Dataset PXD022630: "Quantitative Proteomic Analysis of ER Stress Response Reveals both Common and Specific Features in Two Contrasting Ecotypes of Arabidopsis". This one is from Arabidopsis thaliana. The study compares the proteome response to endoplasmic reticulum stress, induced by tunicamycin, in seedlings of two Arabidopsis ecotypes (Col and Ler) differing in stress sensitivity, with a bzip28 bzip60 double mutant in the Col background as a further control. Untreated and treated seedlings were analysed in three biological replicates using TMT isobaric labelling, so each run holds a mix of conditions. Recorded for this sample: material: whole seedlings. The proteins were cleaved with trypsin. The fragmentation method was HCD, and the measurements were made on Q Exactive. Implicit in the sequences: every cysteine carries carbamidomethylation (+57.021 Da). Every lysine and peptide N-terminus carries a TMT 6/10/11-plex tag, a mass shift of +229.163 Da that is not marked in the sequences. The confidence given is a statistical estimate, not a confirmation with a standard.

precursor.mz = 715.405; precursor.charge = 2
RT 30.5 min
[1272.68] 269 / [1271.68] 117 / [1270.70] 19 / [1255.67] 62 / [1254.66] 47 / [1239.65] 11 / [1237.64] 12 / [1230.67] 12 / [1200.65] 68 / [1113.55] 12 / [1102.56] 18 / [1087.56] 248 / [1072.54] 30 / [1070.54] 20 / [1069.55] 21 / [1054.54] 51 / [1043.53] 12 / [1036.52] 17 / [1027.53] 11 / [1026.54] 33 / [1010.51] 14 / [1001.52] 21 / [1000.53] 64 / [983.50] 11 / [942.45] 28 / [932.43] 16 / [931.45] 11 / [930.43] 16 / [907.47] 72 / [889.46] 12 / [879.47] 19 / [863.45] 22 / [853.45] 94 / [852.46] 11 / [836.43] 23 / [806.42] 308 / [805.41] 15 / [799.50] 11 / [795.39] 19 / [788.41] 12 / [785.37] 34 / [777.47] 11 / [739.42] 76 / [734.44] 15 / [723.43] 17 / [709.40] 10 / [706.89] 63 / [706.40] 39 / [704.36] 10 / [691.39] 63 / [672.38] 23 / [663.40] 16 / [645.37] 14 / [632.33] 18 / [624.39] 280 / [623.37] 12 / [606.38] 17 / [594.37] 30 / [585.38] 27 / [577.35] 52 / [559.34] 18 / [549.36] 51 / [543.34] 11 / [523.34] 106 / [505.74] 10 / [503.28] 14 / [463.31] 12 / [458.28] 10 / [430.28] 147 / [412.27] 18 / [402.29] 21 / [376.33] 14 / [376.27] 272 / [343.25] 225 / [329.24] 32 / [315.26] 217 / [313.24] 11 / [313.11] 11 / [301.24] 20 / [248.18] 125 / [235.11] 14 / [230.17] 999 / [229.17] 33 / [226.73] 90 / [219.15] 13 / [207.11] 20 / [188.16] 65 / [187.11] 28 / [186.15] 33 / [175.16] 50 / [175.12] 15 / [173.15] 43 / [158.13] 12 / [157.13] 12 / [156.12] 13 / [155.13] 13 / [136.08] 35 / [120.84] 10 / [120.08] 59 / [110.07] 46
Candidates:
- ISFNDTFK 99%
Molecular formula: C61[13C]8H106N12[15N]2O18
Order not fixed by the main ion series: none
Explained peaks: 120.08: imm(F), 207.11: SF-CO internal, 230.17: cleaved tag, 235.11: SF internal, 315.26: a1, 343.25: b1, 376.27: y1, 402.29: a2, 412.27: b2-H2O, 430.28: b2, 523.34: y2, 549.36: a3, 559.34: b3-H2O, 577.35: b3, 606.38: y3-H2O, 624.39: y3, 663.40: a4, 691.39: b4, 706.40: precursor-H2O^2+, 706.89: precursor-NH3^2+, 739.42: y4, 788.41: b5-H2O, 806.42: b5, 836.43: y5-NH3, 853.45: y5, 879.47: a6, 889.46: b6-H2O, 907.47: b6, 983.50: y6-NH3, 1000.53: y6, 1001.52: y6 M+1, 1026.54: a7, 1027.53: a7 M+1, 1036.52: b7-H2O, 1054.54: b7, 1069.55: y7-H2O, 1070.54: y7-H2O M+1, 1087.56: y7